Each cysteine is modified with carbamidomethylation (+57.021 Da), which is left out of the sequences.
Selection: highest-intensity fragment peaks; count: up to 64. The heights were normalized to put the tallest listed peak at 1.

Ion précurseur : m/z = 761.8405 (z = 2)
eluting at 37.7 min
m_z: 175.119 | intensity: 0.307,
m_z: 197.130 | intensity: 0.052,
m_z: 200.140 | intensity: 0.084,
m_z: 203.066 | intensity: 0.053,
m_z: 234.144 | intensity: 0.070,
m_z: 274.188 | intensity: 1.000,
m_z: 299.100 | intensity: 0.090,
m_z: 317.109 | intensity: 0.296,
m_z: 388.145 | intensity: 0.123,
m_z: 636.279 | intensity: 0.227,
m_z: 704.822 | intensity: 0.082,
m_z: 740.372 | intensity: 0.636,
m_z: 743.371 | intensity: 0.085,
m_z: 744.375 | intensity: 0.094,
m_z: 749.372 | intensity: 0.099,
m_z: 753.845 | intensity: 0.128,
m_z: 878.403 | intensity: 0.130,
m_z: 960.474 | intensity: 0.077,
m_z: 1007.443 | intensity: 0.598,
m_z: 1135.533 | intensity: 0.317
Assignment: DSNAKEELCSDVR, confident, 99%
Elemental formula: C59H99N19O26S
Calculated mass: 1521.6729 Da
Intensity explained: 73%
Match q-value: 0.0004
Precursor neutral mass: 1521.666 Da
Residues whose order the peaks leave open: D1-S2, C9-D11
Peak identities:
y2 274.188
y8 1007.443
y9 1135.533
y1 175.119
b3 317.109
y5 636.279
y7 878.403
b4 388.145
y6 749.372
b3-H2O 299.100
internal-AK 200.140
b2 203.066

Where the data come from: Enzymatic digestion was performed using trypsin. The peptides were measured on Q Exactive.